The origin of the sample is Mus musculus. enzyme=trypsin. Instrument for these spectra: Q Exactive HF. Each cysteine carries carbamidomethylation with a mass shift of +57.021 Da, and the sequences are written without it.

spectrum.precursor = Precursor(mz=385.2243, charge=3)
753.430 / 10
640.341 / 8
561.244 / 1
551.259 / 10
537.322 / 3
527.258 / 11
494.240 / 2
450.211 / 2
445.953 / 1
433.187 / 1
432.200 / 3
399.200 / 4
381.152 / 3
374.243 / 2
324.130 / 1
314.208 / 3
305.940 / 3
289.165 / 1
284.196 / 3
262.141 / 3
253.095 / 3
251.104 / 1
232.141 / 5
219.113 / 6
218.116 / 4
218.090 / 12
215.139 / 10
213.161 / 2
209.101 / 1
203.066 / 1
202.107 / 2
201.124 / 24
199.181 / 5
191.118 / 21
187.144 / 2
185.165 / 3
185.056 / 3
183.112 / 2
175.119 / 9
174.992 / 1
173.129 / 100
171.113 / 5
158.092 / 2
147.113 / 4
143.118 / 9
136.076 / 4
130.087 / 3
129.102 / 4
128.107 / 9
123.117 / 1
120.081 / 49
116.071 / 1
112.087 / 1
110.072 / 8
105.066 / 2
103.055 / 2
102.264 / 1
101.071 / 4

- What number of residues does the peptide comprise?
  The peptide is 11 residues long.

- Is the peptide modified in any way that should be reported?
  Yes (deamidation on N10).

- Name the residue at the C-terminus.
  Lysine, i.e. K.

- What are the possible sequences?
  SITVLLGAHN[Deamidated]K [0.99]

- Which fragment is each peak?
  110.072 → H immonium
129.102 → y1-H2O
130.087 → y1-NH3
143.118 → internal-LG-CO
147.113 → y1
171.113 → internal-LG
173.129 → a2
183.112 → b2-H2O
185.165 → internal-VL-CO
187.144 → internal-IT-CO
201.124 → b2
213.161 → internal-VL
215.139 → internal-IT
253.095 → internal-HN[Deamidated]
262.141 → y2
284.196 → internal-LLG
314.208 → internal-ITV
324.130 → internal-AHN[Deamidated]
381.152 → internal-GAHN[Deamidated]
399.200 → y3
527.258 → y5
640.341 → y6
753.430 → y7

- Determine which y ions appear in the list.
  y1, y2, y3, y5, y6 and y7.

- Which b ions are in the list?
  b2.

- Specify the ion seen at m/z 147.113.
  m/z 147.113 is due to y1, that is, the last residue (K), charge 1+.